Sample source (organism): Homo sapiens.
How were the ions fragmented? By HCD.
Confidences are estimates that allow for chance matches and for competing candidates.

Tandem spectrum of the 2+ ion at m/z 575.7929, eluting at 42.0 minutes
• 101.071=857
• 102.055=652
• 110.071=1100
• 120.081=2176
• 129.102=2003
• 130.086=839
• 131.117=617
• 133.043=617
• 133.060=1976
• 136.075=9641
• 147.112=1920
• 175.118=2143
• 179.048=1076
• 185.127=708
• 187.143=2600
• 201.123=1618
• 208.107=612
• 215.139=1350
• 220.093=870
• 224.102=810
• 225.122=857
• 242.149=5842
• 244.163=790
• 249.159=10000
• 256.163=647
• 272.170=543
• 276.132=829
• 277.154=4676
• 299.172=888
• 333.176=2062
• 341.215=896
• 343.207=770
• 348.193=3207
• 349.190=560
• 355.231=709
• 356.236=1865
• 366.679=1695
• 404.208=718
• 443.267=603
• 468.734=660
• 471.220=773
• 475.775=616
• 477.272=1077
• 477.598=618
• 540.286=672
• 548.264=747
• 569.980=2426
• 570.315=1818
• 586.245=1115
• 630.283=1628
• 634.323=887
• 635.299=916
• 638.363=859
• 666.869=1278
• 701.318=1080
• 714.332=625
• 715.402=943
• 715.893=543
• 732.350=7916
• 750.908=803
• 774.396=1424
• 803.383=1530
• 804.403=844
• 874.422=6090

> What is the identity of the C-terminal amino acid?
That is lysine (K).

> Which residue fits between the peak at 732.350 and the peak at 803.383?
The peaks are 71.033 apart, matching alanine (A) with residue mass 71.037.

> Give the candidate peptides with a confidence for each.
1) YIAAPSGSAADK - 90%

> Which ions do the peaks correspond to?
{"a2": 249.159, "imm(Y)": 136.075, "y8": 732.350, "y10": 874.422, "b2": 277.154, "b3": 348.193, "y3": 333.176, "y1-H2O": 129.102, "y1": 147.112, "y8(2+)": 366.679, "y9": 803.383, "y7": 635.299, "y1-NH3": 130.086, "int. PSGSAA": 471.220, "y6": 548.264, "y4": 404.208, "int. IA": 185.127, "int. IAA": 256.163, "y8-H2O": 714.332}

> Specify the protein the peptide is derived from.
Bifunctional purine biosynthesis protein ATIC (ATIC, P31939), residues 558 to 569.

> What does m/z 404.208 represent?
m/z 404.208: y4, the last 4 residues (AADK), charge 1+.